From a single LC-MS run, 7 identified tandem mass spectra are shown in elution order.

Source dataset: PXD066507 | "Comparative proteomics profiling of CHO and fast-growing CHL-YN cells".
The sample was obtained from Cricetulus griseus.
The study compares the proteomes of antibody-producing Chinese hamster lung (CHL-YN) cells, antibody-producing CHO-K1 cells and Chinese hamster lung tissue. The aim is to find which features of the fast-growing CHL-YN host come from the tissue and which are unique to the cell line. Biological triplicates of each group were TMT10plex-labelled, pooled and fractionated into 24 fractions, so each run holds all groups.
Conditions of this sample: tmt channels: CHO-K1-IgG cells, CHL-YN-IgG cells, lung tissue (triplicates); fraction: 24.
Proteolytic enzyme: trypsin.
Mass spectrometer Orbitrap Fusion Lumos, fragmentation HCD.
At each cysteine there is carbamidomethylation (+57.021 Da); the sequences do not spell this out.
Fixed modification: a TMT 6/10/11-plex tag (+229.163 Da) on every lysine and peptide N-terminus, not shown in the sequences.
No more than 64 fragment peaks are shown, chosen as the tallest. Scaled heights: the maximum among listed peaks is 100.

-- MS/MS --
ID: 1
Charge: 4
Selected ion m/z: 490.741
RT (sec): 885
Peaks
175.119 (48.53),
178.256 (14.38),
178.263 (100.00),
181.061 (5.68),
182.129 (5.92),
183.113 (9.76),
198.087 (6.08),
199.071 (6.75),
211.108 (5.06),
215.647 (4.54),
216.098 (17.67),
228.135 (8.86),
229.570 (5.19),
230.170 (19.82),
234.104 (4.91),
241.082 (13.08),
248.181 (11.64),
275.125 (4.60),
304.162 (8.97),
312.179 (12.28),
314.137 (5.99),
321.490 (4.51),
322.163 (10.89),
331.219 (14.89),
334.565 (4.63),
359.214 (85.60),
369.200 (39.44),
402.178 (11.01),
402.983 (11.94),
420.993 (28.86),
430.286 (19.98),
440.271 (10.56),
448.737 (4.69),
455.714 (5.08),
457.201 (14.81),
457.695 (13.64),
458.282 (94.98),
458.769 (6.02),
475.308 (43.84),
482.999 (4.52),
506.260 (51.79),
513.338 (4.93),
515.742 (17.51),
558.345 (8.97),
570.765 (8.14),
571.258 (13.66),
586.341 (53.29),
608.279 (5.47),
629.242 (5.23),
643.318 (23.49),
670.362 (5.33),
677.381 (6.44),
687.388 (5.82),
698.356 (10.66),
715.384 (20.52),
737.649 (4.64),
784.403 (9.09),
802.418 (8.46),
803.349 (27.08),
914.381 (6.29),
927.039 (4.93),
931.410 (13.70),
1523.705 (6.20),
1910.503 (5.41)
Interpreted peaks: 175.12: y1 +R | 312.18: y2 +H | 369.20: y3 +G | 506.26: y4 +H | 643.32: y5 +H | 322.16: y5^2+ | 803.35: y6 +C | 402.18: y6^2+ | 931.41: y7 +Q | 515.74: y8^2+ +V | 359.21: b1 +E | 458.28: b2 +V | 586.34: b3 +Q | 715.38: b4 +E | 802.42: b5 +S | 914.38: y7-17 | 457.70: y7-17^2+ | 571.26: y9-17^2+ | 440.27: b2-18 | 698.36: b4-17 | 784.40: b5-18 | 331.22: a1 | 430.29: a2 | 558.35: a3 | 687.39: a4 | 198.09: internal SQ-18 | 216.10: internal SQ | 228.14: internal VQ | 275.13: internal HH | 230.17: cleaved tag
Best match: EVQESQVQCHHGHR (0.99)

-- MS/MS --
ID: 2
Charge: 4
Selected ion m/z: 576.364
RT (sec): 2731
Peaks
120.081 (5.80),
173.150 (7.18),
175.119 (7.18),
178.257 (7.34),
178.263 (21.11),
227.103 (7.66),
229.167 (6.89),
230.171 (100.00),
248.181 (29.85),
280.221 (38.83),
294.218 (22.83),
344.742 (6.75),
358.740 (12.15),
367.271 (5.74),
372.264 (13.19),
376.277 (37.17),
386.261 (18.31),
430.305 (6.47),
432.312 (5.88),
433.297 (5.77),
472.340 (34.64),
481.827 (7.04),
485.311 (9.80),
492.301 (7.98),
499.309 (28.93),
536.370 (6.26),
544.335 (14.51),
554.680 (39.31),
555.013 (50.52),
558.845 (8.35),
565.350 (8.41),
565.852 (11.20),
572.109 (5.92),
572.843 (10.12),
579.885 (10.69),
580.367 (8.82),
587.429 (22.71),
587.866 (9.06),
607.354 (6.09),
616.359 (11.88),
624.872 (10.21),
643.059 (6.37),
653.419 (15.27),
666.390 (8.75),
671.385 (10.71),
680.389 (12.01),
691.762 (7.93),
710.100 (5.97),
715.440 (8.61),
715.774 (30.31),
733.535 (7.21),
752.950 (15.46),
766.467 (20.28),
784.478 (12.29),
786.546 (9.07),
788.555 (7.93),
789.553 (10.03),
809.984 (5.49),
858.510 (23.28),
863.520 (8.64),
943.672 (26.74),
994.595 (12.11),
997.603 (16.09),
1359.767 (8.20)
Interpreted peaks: 376.28: y1 +K | 733.54: y2 +K | 367.27: y2^2+ | 943.67: y4 +PL | 472.34: y4^2+ | 536.37: y5^2+ +Q | 579.89: y6^2+ +S | 653.42: y7^2+ +F | 766.47: y9^2+ +PE | 809.98: y10^2+ +S | 858.51: y11^2+ +P | 587.43: b1 +K | 294.22: b1^2+ | 386.26: b3^2+ +PS | 997.60: b5 +PE | 499.31: b5^2+ | 572.84: b6^2+ +F | 616.36: b7^2+ +S | 1359.77: b8 +Q | 680.39: b8^2+ | 643.06: b11^3+ +PLK | 607.35: b7-18^2+ | 671.39: b8-18^2+ | 572.11: prec-17^4+ | 120.08: immonium F | 230.17: cleaved tag
Best match: KPSPEFSQPLKK (0.99)

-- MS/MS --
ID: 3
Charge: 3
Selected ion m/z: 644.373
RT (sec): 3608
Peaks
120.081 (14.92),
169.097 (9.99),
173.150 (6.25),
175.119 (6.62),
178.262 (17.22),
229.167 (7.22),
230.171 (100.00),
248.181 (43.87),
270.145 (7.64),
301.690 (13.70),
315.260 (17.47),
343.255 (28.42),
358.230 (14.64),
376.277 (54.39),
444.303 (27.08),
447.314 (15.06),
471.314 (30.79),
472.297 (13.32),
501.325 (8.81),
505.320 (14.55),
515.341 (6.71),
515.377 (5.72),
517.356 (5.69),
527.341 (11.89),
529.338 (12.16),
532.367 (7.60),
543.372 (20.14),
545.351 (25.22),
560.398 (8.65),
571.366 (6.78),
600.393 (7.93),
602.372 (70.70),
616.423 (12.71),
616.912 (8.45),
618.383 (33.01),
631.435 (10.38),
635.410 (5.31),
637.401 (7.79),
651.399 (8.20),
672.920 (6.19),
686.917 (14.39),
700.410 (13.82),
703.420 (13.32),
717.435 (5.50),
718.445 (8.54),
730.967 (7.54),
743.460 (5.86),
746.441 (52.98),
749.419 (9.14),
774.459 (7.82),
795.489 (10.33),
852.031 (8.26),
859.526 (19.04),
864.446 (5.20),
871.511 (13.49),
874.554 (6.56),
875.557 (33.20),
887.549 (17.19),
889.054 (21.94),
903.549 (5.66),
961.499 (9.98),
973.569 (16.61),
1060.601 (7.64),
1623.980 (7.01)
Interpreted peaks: 376.28: y1 +K | 505.32: y2 +E | 602.37: y3 +P | 301.69: y3^2+ | 703.42: y4 +T | 774.46: y5 +A | 871.51: y6 +P | 358.23: b1 +Q | 471.31: b2 +L | 618.38: b3 +F | 746.44: b4 +Q | 859.53: b5 +L | 973.57: b6 +N | 1060.60: b7 +S | 718.45: a4 | 270.15: internal PAT | 120.08: immonium F | 230.17: cleaved tag
Best match: QLFQLNSPATPEK (0.99)
Another precursor seems to contribute: IEVEKPFAIAK/3 at m/z 644.74, with 447.31: y2 | 472.30: b2 | 560.40: y3 | 571.37: b3 | 631.44: y4 | 700.41: b4 | 875.56: y6

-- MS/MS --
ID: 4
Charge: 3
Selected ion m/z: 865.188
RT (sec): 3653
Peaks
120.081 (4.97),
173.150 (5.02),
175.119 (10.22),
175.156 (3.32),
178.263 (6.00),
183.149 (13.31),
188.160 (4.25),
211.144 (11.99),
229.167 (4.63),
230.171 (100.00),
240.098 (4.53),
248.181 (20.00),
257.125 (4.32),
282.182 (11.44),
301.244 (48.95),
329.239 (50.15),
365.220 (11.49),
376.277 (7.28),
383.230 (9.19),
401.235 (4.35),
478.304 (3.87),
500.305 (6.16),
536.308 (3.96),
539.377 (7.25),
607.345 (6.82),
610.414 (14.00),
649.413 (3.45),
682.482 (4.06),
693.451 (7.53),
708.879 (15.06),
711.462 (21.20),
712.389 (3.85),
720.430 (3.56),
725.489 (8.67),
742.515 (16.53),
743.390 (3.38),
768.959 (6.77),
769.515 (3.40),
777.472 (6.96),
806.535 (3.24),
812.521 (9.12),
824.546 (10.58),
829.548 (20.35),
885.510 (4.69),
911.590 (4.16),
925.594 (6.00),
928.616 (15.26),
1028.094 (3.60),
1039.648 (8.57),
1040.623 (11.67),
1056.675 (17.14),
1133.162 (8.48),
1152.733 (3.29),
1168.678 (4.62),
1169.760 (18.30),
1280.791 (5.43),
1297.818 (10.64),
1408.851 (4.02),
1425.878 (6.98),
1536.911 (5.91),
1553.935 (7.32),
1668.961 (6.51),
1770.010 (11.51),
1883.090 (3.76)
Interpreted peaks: 175.12: y1 +R | 742.52: y4 +PLK | 829.55: y5 +S | 928.62: y6 +V | 1056.68: y7 +Q | 1169.76: y8 +L | 1297.82: y9 +Q | 649.41: y9^2+ | 1425.88: y10 +Q | 1553.94: y11 +Q | 777.47: y11^2+ | 1668.96: y12 +D | 1770.01: y13 +T | 885.51: y13^2+ | 1883.09: y14 +I | 1028.09: y16^2+ +AT | 1133.16: y18^2+ +PL | 329.24: b1 +V | 539.38: b3 +PL | 610.41: b4 +A | 711.46: b5 +T | 824.55: b6 +I | 925.59: b7 +T | 1040.62: b8 +D | 1168.68: b9 +Q | 725.49: y4-17 | 812.52: y5-17 | 911.59: y6-17 | 1039.65: y7-17 | 1152.73: y8-17 | 1280.79: y9-17 | 1408.85: y10-17 | 1536.91: y11-17 | 768.96: y11-17^2+ | 693.45: b5-18 | 806.54: b6-18 | 301.24: a1 | 183.15: internal PL-28 | 211.14: internal PL | 257.13: internal QQ | 282.18: internal PLA | 383.23: internal PLAT | 230.17: cleaved tag
Best match: VPLATITDQQQLQVSPLKR (0.99)

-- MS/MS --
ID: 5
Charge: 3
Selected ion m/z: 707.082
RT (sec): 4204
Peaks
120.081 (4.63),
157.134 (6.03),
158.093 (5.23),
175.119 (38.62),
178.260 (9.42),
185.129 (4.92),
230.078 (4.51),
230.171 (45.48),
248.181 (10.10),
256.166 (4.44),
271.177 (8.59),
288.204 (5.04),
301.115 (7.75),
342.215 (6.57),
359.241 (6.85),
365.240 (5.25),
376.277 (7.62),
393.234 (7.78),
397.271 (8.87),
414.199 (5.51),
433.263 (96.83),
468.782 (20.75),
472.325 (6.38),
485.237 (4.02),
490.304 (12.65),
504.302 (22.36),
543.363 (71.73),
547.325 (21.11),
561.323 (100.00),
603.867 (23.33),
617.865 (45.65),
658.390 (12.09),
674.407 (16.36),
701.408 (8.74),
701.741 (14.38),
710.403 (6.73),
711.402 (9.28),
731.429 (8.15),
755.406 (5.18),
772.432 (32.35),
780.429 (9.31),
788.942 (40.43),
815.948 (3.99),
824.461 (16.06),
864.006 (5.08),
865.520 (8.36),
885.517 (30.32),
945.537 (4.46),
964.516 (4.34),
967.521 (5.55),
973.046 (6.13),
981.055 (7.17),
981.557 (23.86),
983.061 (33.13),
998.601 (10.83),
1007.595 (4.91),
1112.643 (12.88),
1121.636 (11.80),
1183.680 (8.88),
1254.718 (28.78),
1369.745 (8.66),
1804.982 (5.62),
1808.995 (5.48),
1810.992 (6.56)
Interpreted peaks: 175.12: y1 +R | 288.20: y2 +I | 359.24: y3 +A | 472.33: y4 +L | 543.36: y5 +A | 658.39: y6 +D | 772.43: y7 +N | 885.52: y8 +L | 998.60: y9 +L | 1112.64: y10 +N | 1183.68: y11 +A | 1254.72: y12 +A | 1369.75: y13 +D | 864.01: y14^2+ +K | 393.23: b1 +Y | 865.52: b3 +KD | 433.26: b3^2+ | 468.78: b4^2+ +A | 1007.60: b5 +A | 504.30: b5^2+ | 1121.64: b6 +N | 561.32: b6^2+ | 617.87: b7^2+ +L | 674.41: b8^2+ +L | 731.43: b9^2+ +N | 788.94: b10^2+ +D | 824.46: b11^2+ +A | 158.09: y1-17 | 271.18: y2-17 | 342.22: y3-17 | 755.41: y7-17 | 780.43: b10-17^2+ | 815.95: b11-17^2+ | 365.24: a1 | 701.41: prec-17^3+ | 157.13: internal AL-28 | 185.13: internal AL | 230.08: internal ND | 256.17: internal ALA | 301.12: internal NDA | 414.20: internal LNDA | 230.17: cleaved tag | 701.74: prec-17^3+ M+1
Best match: YKDAANLLNDALAIR (0.99)

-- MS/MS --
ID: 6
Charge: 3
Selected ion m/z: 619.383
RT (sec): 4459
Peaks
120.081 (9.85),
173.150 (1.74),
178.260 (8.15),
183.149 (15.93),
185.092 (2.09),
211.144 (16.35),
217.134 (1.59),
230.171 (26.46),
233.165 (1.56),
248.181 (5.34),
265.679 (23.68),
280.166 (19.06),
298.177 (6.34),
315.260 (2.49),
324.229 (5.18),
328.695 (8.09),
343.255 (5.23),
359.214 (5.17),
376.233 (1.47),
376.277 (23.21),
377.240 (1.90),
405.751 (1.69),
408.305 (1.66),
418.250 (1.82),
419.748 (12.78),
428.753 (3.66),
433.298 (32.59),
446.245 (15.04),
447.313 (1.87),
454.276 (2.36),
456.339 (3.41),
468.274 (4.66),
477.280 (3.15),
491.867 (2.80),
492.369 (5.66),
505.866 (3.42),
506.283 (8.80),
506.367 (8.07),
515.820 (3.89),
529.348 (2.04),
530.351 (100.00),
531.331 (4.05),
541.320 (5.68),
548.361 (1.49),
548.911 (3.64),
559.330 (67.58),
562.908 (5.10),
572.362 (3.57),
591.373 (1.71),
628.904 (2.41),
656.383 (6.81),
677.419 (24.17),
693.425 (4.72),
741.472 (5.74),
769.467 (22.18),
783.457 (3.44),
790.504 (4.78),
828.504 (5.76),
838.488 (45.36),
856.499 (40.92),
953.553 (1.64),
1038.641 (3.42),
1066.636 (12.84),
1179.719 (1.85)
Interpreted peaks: 376.28: y1 +K | 433.30: y2 +G | 530.35: y3 +P | 265.68: y3^2+ | 677.42: y4 +F | 790.50: y5 +L | 359.21: b1 +E | 446.25: b2 +S | 559.33: b3 +L | 656.38: b4 +P | 769.47: b5 +L | 856.50: b6 +S | 953.55: b7 +P | 1066.64: b8 +L | 1179.72: b9 +L | 541.32: b3-18 | 838.49: b6-18 | 418.25: a2 | 531.33: a3 | 741.47: a5 | 828.50: a6 | 1038.64: a8 | 183.15: internal LP-28 | 185.09: internal SP | 211.14: internal LP | 280.17: internal SLP-18 | 298.18: internal SLP | 324.23: internal LPL | 120.08: immonium F | 230.17: cleaved tag
Best match: ESLPLSPLLFPGK (0.99)

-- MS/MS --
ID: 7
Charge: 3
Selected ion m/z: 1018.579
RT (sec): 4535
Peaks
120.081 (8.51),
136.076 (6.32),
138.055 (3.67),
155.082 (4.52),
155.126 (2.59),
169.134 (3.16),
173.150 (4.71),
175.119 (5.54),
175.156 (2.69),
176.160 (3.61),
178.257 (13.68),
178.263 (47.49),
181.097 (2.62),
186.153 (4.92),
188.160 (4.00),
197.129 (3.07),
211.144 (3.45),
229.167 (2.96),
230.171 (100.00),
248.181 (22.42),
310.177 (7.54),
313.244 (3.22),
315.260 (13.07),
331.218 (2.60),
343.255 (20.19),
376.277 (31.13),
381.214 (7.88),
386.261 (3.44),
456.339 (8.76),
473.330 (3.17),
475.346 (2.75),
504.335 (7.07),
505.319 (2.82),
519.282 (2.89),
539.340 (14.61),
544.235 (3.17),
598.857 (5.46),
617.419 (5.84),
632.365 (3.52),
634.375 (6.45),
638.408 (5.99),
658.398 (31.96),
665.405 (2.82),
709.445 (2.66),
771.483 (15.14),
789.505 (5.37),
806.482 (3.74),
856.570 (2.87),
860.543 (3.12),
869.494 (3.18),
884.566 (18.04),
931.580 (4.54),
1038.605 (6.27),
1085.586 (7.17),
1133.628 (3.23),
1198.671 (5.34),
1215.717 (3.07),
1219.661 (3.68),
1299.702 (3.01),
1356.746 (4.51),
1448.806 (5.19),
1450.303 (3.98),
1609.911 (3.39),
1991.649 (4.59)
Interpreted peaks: 376.28: y1 +K | 504.34: y2 +Q | 617.42: y3 +L | 789.51: y5 +TA | 860.54: y6 +A | 931.58: y7 +A | 1609.91: y14 | 1085.59: y18^2+ | 1198.67: y20^2+ +LL | 1299.70: y22^2+ +SD | 343.26: b1 +I | 456.34: b2 +L | 658.40: b4 +SD | 771.48: b5 +L | 884.57: b6 +L | 315.26: a1 | 856.57: a6 | 120.08: immonium F | 230.17: cleaved tag
Best match: ILSDLLPFCRPGPEGQLAATALQK (0.99)